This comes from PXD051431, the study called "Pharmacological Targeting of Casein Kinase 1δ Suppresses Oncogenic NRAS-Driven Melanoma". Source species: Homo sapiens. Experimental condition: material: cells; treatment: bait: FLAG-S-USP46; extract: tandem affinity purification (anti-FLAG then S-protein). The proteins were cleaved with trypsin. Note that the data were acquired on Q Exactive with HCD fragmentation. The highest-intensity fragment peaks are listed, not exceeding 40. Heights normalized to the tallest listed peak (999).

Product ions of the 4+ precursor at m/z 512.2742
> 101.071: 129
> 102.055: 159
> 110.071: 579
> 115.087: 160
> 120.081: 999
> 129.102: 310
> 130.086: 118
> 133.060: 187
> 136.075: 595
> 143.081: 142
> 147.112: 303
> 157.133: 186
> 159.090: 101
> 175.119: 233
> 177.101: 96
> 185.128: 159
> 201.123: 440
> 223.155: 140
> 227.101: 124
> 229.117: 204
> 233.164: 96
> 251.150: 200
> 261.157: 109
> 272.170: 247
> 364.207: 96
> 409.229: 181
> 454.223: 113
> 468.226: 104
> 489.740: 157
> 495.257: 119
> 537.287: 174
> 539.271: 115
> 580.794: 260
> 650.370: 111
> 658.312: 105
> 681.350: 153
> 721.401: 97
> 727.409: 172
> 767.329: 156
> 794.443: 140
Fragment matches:
120.081  imm F
110.071  imm H
201.123  VT internal
580.794  b11-H2O^2
272.170  y2
175.119  y1
251.150  b2
157.133  AL-CO internal
409.229  y3
537.287  y4
185.128  AL internal
489.740  b9^2
223.155  a2
101.071  imm Q
539.271  b10^2
454.223  b8^2
650.370  y5
261.157  LF internal
721.401  y6
233.164  LF-CO internal
Call: HLFASVHDAVTFALQHPR
Reliability: high, 99%
Mods: none; Calculated mass: 2045.0595 Da; Precursor mass error: +4.0 ppm; Share of listed intensity explained: 57%; Bonds covered: 10 of 17; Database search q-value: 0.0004; Source protein: Solute carrier family 26 member 6 (SLC26A6, Q9BXS9); Taxon: Homo sapiens; Order not fixed by the main ion series: H1-L2, F3-D8, T11-F12